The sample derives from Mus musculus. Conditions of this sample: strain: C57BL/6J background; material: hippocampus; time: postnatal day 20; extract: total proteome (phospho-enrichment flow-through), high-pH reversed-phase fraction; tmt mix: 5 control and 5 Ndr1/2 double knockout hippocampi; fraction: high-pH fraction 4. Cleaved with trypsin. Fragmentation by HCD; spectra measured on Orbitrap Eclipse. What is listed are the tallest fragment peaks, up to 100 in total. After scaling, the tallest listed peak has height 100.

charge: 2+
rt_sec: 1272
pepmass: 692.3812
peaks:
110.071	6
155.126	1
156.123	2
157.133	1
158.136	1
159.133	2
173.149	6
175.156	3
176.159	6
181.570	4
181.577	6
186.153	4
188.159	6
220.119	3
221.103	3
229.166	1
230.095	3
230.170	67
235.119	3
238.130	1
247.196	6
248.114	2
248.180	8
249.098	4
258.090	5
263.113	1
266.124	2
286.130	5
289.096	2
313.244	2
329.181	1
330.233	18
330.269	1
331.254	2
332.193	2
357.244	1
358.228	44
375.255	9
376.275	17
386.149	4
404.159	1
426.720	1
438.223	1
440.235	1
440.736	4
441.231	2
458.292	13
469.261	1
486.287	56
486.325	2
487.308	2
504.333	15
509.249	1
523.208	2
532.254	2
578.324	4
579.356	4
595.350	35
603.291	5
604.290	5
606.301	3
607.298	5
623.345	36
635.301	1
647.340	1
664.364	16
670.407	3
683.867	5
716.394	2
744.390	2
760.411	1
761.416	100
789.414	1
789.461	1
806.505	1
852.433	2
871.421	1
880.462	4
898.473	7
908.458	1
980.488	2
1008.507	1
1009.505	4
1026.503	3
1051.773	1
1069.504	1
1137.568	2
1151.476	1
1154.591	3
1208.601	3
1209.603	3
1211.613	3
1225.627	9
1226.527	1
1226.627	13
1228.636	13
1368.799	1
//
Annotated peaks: 761.416: y4; 230.170: tag ion; 486.287: b2; 358.228: b1; 623.345: b3; 595.350: a3; 330.233: a1; 376.275: y1; 664.364: y3; 504.333: y2; 458.292: a2; 898.473: y5; 110.071: imm. H; 258.090: int PC[Carbamidomethyl]; 683.867: prec-NH3 2+; 1009.505: y6-NH3; 386.149: int PC[Carbamidomethyl]Q; 235.119: int HP; 230.095: int PC[Carbamidomethyl]-CO; 266.124: int QH; 523.208: int QHPC[Carbamidomethyl]; 289.096: int C[Carbamidomethyl]Q; 487.308: y2-NH3; 441.231: y5-NH3 2+; 744.390: y4-NH3; 486.325: y2-H2O; 469.261: b2-NH3; 647.340: y3-NH3; 238.130: int QH-CO
Putative IDs:
#1 [TMT6plex]-QQHPC[Carbamidomethyl]QK[TMT6plex]	99%
PTMs: a TMT 6/10/11-plex tag on the N-terminus, carbamidomethylation on C5 and a TMT 6/10/11-plex tag on K7; Chemical formula: C53[13C]8H100N16[15N]2O16S; Precursor error: -1.2 ppm; Intensity explained: 69%; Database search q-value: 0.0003; Protein: Zinc finger and BTB domain containing 47 (Zbtb47, E9PZ11); Order not fixed by the main ion series: none